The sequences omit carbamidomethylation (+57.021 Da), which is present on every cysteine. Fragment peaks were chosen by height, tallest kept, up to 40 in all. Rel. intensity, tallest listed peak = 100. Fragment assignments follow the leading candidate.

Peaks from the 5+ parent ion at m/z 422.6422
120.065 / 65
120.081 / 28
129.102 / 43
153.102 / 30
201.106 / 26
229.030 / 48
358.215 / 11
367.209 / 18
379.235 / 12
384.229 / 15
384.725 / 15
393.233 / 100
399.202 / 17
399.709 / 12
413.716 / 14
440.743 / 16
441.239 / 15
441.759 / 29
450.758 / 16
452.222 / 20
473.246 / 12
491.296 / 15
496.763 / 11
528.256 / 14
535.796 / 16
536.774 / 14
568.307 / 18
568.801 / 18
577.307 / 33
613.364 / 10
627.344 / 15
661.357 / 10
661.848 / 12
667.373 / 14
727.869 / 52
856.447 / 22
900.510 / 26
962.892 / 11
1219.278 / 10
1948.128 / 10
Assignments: y8 = 900.510, y8²⁺ = 450.758, b7²⁺ = 393.233, b8²⁺ +P = 441.759, b9²⁺ +V = 491.296, b7-H2O²⁺ = 384.229, internal PDLKN = 568.307, internal PDLKNV = 667.373
Candidate: KSRLQTAPVPMPDLKNVKS, 60%
Precursor neutral mass: 2108.175 Da

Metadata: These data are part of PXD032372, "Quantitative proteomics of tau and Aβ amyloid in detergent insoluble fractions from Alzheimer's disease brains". Derived from Homo sapiens. Conditions of this sample: material: frontal cortex; clinical group: Alzheimer's disease. The peptides result from digestion with Lys-N. For these measurements the instrument was Orbitrap Eclipse and fragmentation was done by HCD.